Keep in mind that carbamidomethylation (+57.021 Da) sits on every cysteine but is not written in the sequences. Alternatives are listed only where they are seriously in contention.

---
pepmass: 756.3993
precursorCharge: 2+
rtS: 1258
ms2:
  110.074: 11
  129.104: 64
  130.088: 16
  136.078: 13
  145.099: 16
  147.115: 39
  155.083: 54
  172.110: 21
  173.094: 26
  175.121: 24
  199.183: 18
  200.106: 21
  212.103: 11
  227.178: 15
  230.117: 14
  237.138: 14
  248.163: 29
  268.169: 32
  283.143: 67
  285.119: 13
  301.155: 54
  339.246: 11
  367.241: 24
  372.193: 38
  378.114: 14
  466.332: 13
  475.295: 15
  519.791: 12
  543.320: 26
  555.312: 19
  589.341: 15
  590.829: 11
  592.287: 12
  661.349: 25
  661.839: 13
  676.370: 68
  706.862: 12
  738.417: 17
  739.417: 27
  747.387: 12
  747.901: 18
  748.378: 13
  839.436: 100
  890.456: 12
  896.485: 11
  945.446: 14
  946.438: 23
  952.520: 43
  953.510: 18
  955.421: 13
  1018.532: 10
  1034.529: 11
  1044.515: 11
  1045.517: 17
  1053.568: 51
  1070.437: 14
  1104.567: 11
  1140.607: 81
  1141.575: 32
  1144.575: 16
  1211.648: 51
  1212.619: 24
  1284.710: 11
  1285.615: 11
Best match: ATQASTLYSNNITK
How sure: 99%
Elemental formula: C64H106N18O24; Monoisotopic mass: 1510.7627 Da; Share of listed intensity explained: 60%; Cleavages seen: 11 of 13; Protein's organism: Homo sapiens; Stretches of unproven order: A1-T2, N11-I12
Peak assignments:
| m/z | ion |
|---|---|
| 839.436 | y7 |
| 1140.607 | y10 |
| 676.370 | y6 |
| 283.143 | b3-18 |
| 129.104 | y1-18 |
| 301.155 | b3 |
| 155.083 | b2-18 |
| 1053.568 | y9 |
| 1211.648 | y11 |
| 952.520 | y8 |
| 147.115 | y1 |
| 372.193 | b4 |
| 248.163 | y2 |
| 173.094 | b2 |
| 661.349 | y12-18^2+ |
| 172.110 | int(QA-28) |
| 200.106 | int(QA) |
| 145.099 | a2 |
| 130.088 | y1-17 |
| 589.341 | y5 |
| 475.295 | y4 |
| 230.117 | int(TQ) |
| 661.839 | y12-17^2+ |
| 136.078 | immonium Y |
| 747.387 | precursor-18^2+ |

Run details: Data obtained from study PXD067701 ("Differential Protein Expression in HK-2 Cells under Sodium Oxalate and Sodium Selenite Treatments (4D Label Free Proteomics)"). Taxonomy: Homo sapiens. Experimental condition: strain: HK-2; material: cells. Protease used: trypsin. Tandem mass spectra were obtained on Q Exactive by means of HCD fragmentation.